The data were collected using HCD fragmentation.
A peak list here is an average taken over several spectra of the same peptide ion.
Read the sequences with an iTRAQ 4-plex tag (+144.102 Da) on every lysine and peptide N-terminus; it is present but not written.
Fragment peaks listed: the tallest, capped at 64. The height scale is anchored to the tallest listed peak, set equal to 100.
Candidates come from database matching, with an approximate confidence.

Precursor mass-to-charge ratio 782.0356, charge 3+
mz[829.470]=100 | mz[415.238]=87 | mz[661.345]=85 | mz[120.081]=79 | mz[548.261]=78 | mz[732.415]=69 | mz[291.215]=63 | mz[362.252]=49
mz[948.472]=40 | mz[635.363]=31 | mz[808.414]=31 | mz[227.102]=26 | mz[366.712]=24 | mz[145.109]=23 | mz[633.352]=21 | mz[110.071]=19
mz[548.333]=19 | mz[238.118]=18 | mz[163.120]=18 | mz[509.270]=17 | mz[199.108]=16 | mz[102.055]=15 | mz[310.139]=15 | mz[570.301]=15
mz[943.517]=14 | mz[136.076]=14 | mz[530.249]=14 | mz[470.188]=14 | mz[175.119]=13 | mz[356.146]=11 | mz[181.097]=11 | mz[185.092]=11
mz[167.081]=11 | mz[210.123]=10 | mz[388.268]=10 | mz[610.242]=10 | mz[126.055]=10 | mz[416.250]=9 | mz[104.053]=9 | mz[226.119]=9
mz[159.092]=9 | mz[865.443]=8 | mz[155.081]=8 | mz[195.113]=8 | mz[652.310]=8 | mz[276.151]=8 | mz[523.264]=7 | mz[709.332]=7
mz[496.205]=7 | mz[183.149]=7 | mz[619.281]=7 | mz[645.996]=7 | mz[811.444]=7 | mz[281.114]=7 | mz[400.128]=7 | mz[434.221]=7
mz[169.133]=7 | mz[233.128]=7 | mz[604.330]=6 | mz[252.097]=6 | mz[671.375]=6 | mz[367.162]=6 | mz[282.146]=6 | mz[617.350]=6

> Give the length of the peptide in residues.
Peptide length = 18 residues.

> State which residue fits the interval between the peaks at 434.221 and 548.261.
Gap of 114.040 observed, consistent with residue mass 114.043 for asparagine (N).

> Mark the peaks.
102.055 -> Imm-E, 104.053 -> Imm-M, 120.081 -> Imm-F, 145.109 -> whole tag, 159.092 -> Imm-W, 167.081 -> int. PS-H2O, 185.092 -> int. PS, 195.113 -> int. PP, 199.108 -> int. PE-CO, 227.102 -> int. PE, 276.151 -> b(1), 282.146 -> int. PPS, 291.215 -> y(1), 356.146 -> int. PEE, 362.252 -> y(2), 366.712 -> y(5)^2, 415.238 -> y(6)^2, 434.221 -> b(3), 470.188 -> int. PEEN, 530.249 -> b(4)-H2O, 548.261 -> b(4), 548.333 -> y(3), 617.350 -> y(4)-H2O, 633.352 -> a(5), 635.363 -> y(4), 661.345 -> b(5), 732.415 -> y(5), 808.414 -> b(6), 829.470 -> y(6), 865.443 -> b(7), 943.517 -> y(7), 948.472 -> b(8)-H3PO4

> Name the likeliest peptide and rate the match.
MASNIFGT[+79.9663]PEENPPSWAK
Estimated probability: 99%

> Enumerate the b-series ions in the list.
b1, b3, b4, b5, b6 and b7.

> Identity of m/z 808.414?
Peak at m/z 808.414, assigned b(6): the first 6 residues (MASNIF), charge 1+.

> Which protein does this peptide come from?
Jupiter microtubule associated homolog 1 (Jpt1, P97825), residues 47 to 64.